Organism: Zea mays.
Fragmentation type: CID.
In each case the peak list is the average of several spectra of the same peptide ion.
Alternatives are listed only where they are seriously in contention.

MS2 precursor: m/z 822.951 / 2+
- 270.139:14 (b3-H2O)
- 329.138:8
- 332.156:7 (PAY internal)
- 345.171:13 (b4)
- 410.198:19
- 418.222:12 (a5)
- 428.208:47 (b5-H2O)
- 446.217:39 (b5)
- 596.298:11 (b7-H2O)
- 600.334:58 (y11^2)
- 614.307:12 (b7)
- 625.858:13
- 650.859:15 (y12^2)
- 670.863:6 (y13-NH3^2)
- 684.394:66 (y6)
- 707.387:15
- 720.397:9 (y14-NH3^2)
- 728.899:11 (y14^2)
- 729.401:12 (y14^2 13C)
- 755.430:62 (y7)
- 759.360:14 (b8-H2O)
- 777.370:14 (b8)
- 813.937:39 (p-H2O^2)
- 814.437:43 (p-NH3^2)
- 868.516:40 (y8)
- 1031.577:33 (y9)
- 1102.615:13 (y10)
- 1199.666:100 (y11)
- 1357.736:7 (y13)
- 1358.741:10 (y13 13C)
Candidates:
1. STVGTPAYIAPEVLAR - very strong
Molecular formula: C74H121N19O23 | Matched intensity: 93% | Stretches of unproven order: S1-T2, P11-R16